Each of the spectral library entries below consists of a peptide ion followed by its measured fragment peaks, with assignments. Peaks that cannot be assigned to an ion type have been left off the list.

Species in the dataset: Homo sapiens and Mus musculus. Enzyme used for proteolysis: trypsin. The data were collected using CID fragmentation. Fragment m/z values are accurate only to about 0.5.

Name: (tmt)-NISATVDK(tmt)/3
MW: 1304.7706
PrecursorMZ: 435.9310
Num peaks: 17
295.64 48 y3++
346.25 36 y4++
358.73 80 b5++
376.26 162 y1
377.34 20 y1 iso1
399.38 686 b6-H2O++
408.32 423 b6++
429.95 999 prec-H2O+++
456.69 53 b7-H2O++
465.82 235 b7++
491.18 978 y2
492.23 194 y2 iso1
590.33 76 y3
615.29 68 b4
616.30 25 b4 iso1
716.30 118 b5
717.36 27 b5 iso1
Chance of being right: 99%

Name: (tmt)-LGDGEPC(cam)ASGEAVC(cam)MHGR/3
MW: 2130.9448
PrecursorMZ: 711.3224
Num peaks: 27
369.12 83 y3
508.91 88 y9++
515.16 170 b3
552.19 76 y10++
587.19 107 b10++
651.67 69 b11++
660.16 389 y5
661.15 164 y5 iso1
687.53 104 b12++
701.21 999 b5
702.26 459 b5 iso1
705.22 338 prec-H2O+++
759.24 232 y6
760.33 99 y6 iso1
816.73 44 b14++
830.28 209 y7
831.29 98 y7 iso1
950.70 102 b16++
958.34 106 b7
979.38 79 b17++
1016.27 257 y9
1017.22 104 y9 iso1
1029.35 219 b8
1030.46 95 b8 iso1
1116.40 61 b9
1302.33 82 b11
1373.45 45 b12
Chance of being right: 99%

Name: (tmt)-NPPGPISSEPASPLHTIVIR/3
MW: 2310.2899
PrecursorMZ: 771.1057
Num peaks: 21
344.02 169 b1
387.23 62 y3
474.59 97 y8++
578.23 78 b4-NH3
595.29 639 b4
596.36 177 b4 iso1
601.23 126 y5
602.25 999 y11++
656.79 101 y19+++
692.24 102 b5
738.22 117 y6
739.19 69 y6 iso1
753.93 163 y14++
805.39 375 b6
806.41 168 b6 iso1
892.49 141 b7
948.50 445 y8
962.90 86 b17++
1035.36 132 y9
1108.35 751 b9
1203.42 627 y11
Chance of being right: 99%

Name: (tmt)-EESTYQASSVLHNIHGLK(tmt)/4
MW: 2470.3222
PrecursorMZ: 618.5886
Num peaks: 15
376.34 224 y1
488.19 186 b2
546.17 296 y3
575.20 55 b3
580.63 368 y8++
658.27 161 b4-H2O
659.31 64 b4-H2O iso1
674.07 426 y10++
676.21 333 b4
677.37 84 b4 iso1
683.37 104 y4
717.66 999 y11++
753.01 605 y12++
838.46 50 b13++
839.17 212 b5
Chance of being right: 99%

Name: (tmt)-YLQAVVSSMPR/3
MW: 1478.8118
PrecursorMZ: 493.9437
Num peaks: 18
255.04 23 y2-NH3
272.02 157 y2
338.59 114 y6++
402.82 999 b5++
452.20 935 b6++
490.10 175 y4
506.19 33 b2
530.43 490 b8-H2O++
539.15 106 b8++
577.12 697 y5
578.18 160 y5 iso1
595.84 245 b9-H2O++
604.92 248 b9++
634.26 69 b3
676.21 609 y6
705.28 356 b4
706.33 89 b4 iso1
775.19 21 y7
Chance of being right: 99%